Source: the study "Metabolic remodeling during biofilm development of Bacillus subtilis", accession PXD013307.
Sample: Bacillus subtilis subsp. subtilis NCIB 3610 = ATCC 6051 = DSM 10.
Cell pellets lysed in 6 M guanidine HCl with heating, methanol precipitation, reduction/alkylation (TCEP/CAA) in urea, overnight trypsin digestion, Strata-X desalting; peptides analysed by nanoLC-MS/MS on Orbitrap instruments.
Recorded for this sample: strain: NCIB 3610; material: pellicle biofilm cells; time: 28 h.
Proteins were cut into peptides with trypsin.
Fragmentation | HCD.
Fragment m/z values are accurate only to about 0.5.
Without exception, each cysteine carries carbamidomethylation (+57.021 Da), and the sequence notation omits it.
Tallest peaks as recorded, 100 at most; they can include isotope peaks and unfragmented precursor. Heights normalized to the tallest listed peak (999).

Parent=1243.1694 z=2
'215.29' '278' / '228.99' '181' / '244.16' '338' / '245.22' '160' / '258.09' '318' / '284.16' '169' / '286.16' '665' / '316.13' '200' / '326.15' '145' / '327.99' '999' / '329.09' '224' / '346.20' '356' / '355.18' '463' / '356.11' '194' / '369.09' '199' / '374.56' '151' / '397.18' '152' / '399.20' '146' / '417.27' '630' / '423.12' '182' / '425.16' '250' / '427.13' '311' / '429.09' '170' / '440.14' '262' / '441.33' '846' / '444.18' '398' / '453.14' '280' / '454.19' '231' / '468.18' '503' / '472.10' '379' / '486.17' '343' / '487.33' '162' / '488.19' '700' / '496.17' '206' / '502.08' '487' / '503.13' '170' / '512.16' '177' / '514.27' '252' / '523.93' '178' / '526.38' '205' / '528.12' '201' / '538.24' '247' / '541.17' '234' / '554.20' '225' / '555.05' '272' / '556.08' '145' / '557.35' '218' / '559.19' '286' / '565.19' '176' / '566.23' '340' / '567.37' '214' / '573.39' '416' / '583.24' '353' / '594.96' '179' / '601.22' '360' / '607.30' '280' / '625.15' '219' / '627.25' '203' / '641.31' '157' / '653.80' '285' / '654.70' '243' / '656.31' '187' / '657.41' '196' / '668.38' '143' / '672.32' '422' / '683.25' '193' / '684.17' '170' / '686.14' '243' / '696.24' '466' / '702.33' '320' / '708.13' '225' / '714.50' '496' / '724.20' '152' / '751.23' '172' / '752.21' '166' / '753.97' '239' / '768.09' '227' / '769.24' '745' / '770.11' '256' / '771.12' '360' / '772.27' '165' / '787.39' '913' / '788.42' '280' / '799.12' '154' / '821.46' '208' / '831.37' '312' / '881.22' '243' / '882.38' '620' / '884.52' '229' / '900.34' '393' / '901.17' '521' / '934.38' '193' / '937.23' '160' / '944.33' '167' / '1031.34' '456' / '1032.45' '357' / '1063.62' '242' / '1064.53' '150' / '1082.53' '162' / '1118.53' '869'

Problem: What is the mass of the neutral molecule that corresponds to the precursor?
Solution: Applying (m/z − 1.00728) × 2 yields 2484.324 Da.

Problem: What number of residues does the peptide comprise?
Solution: 24 residues in total.

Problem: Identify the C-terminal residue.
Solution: The residue is arginine (R).

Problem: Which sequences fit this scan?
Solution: TLAWSLDIPISAVSSLETLAANGR [very strong]

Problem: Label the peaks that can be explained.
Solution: 215.29 (b2), 258.09 (a3), 286.16 (b3), 346.20 (y3), 399.20 (y4-H2O), 417.27 (y4), 472.10 (b4), 488.19 (y5), 541.17 (b5-H2O), 559.19 (b5), 583.24 (y6-H2O), 601.22 (y6), 672.32 (b6), 702.33 (y7), 769.24 (b7-H2O), 770.11 (b7-H2O 13C), 787.39 (b7), 788.42 (b7 13C), 831.37 (y8), 882.38 (b8-H2O), 900.34 (b8), 944.33 (y9), 1031.34 (y10), 1032.45 (y10 13C), 1082.53 (a10), 1118.53 (y11)

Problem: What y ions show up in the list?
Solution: y3, y4, y5, y6, y7, y8, y9, y10 and y11.

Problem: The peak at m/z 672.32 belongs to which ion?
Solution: m/z 672.32 = b6; the first 6 residues (TLAWSL), charge 1+.

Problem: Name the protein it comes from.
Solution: tRNA threonylcarbamoyladenosine biosynthesis protein TsaB (tsaB, O05516), residues 81 to 104.